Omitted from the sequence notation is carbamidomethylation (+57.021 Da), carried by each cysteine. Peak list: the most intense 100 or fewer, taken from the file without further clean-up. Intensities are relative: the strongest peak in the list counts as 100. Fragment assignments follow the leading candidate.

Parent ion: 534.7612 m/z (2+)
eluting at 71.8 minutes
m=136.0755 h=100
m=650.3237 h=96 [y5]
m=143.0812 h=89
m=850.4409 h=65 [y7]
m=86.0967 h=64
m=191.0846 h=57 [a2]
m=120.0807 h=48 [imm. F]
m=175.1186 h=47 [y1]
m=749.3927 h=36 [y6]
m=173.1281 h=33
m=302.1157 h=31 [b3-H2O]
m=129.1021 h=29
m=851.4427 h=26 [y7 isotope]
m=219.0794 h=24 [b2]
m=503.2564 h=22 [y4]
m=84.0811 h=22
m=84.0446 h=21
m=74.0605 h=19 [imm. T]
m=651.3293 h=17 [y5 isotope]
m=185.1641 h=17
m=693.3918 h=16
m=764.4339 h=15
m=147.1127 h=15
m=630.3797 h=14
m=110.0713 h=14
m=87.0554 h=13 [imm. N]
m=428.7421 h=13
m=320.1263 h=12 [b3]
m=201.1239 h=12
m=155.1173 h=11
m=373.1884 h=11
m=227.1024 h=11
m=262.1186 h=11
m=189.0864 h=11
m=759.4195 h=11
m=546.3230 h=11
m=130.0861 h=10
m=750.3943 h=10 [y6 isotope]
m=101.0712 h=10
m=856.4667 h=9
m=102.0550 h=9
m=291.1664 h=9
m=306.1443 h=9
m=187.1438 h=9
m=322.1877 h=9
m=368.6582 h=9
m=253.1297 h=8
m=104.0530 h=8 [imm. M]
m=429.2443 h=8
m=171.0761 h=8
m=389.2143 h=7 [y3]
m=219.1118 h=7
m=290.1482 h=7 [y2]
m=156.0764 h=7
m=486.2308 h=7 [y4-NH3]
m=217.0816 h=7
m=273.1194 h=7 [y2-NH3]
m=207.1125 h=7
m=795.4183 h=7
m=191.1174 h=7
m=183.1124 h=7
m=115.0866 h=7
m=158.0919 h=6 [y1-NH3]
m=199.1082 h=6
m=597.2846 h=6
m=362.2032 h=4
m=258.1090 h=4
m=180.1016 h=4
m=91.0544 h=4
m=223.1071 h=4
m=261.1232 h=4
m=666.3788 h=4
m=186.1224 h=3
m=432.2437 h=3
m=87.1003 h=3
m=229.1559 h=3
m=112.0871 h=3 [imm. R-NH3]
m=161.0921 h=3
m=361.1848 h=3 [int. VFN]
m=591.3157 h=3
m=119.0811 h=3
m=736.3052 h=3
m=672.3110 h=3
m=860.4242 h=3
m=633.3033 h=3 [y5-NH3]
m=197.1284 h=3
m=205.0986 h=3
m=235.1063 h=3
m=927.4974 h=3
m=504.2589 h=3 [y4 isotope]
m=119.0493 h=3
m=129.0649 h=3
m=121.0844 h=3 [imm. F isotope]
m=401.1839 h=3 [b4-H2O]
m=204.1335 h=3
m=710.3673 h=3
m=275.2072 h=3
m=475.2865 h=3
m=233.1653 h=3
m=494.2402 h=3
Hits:
- SMTVFNVDR, very high, 99%
Molecular formula: C45H73N13O15S | Theoretical neutral mass: 1067.5070 Da | Precursor mass error: +0.8 ppm | Bond coverage: 7 of 8 | Species: Mytilus edulis | Order taken from the database: S1-M2

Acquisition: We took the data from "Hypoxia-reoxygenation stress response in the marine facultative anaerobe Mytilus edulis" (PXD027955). Species of origin: Mytilus edulis. Sample conditions: material: digestive gland mitochondria; extract: phosphoprotein enrichment; treatment: normoxic control. Protease for the digest: trypsin. The instrument in this experiment was Q Exactive.